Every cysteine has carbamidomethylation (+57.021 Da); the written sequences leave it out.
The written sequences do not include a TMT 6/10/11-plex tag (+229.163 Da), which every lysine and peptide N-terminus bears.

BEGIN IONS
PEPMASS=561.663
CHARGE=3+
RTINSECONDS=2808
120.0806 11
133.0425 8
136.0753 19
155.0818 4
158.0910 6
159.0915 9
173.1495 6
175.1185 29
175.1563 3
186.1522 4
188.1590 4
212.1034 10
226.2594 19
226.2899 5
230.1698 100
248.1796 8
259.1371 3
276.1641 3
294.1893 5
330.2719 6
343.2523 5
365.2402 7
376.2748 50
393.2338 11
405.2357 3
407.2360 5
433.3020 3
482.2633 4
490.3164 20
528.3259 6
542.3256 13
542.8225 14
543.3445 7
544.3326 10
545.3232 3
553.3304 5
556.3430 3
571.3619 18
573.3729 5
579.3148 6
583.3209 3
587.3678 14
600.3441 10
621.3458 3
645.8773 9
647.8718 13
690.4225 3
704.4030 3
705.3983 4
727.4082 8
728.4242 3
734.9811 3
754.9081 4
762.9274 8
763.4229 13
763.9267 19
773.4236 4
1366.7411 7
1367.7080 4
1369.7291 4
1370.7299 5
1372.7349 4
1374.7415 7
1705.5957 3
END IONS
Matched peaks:
  175.1185 y1 +R
  276.1641 y2 +T
  600.3441 y5 +PNI
  645.8773 y8^2 +WFK
  393.2338 b1 +Y
  579.3148 b2 +W
  542.3256 b4^2 +FK
  647.8718 b6^2 +PN
  704.4030 b7^2 +I
  158.0910 y1-NH3
  259.1371 y2-NH3
  583.3209 y5-NH3
  544.3326 y7-NH3^2
  365.2402 a1
  120.0806 Imm-F
  136.0753 Imm-Y
  159.0915 Imm-W
  230.1698 tag ion
  542.8225 b4^2 13C
Top candidate: YWFKPNITR (prob. 0.99)
PTMs: only the fixed ones; Chemical formula: C76[13C]8H125N17[15N]2O17; Calculated monoisotopic mass: 1681.9710 Da; Explained intensity: 45%; Bonds covered: 6 of 8; Protein: Tensin-4 (TNS4, Q8IZW8); Protein positions: 448-456; Protein's organism: Homo sapiens; Observed mass: 1681.967 Da

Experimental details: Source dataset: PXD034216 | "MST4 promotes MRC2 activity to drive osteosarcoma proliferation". The sample is from Homo sapiens. Sample conditions: strain: SaOS-2; material: osteosarcoma cells; tmt mix: MST4 overexpression and empty vector control, three replicates each. Protease for the digest: trypsin. Tandem mass spectra were obtained on Orbitrap Fusion by means of HCD fragmentation.